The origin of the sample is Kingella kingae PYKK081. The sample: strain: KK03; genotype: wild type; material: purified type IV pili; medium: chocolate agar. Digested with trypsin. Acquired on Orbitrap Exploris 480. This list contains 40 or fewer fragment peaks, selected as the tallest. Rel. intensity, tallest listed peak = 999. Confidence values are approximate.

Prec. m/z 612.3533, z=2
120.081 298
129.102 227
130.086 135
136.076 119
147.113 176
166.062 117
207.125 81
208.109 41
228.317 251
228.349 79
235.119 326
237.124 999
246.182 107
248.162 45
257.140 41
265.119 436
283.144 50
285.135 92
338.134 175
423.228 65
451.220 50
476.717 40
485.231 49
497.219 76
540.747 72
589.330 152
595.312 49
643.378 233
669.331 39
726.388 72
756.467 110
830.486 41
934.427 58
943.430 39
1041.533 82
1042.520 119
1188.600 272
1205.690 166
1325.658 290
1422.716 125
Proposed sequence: QPELIGPLQTK
Confidence in the match: 90%
PTMs: none; Monoisotopic mass: 1222.6921 Da; Matched intensity: 21%; Bond coverage: 4 of 10; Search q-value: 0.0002; Organism: Kingella kingae; Order not shown by the fragments: Q1-L4, G6-Q9
What each peak is: 147.113 is y1 +K, 248.162 is y2 +T, 643.378 is y6, 756.467 is y7 +I, 129.102 is y1-H2O, 130.086 is y1-NH3, 208.109 is b2-H2O, 338.134 is b3-NH3, 451.220 is b4-NH3, 830.486 is b8-H2O